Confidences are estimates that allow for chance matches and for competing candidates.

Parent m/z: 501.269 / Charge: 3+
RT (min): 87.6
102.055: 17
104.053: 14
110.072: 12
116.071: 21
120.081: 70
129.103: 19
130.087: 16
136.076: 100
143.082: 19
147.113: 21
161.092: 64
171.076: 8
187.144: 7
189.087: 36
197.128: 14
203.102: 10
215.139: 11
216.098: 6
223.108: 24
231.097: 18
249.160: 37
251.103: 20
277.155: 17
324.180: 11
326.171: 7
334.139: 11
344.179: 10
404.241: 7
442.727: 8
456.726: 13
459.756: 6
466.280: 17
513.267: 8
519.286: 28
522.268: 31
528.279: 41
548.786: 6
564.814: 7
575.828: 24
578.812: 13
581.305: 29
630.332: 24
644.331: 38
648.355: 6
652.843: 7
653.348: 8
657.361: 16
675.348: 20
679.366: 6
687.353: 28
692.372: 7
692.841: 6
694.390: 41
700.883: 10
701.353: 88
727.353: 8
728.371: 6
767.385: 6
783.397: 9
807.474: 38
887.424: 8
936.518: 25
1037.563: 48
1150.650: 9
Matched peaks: {"y1+": 147.113, "y3+": 466.280, "y4+": 581.305, "y5+": 694.390, "y6+": 807.474, "y6++": 404.241, "y7+": 936.518, "y8+": 1037.563, "y8++": 519.286, "y9+": 1150.650, "y9++": 575.828, "y10++": 657.361, "y11++": 700.883, "b2+": 189.087, "y1-H2O+": 129.103, "y1-NH3+": 130.087, "y7-H2O++": 459.756, "y10-H2O++": 648.355, "b2-H2O+": 171.076, "b3-H2O+": 334.139, "a2+": 161.092, "LT-CO internal": 187.144, "LT-H2O internal": 197.128, "TE-CO internal": 203.102, "LT internal": 215.139, "SY-CO internal": 223.108, "TE internal": 231.097, "YL-CO internal": 249.160, "SY internal": 251.103, "YL internal": 277.155, "imm(E)": 102.055, "imm(Y)": 136.076}
Shortlist:
#1 TSYLTELIDRYK, probability 0.99
Theoretical neutral mass: 1500.7824 Da | Intensity explained: 57% | Protein match: Serine/threonine-protein kinase 24 (Stk24, Q99KH8) | Location: 281-292 | Taxon: Mus musculus | Observed mass: 1500.785 Da | Stretches of unproven order: R10-Y11

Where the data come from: The origin of the sample is Mus musculus. Experimental condition: strain: C57BL/10J; extract: SDS lysate, MED FASP LysC and trypsin digest. Proteins were cut into peptides with trypsin. Spectra from Q Exactive HF, fragmentation method HCD.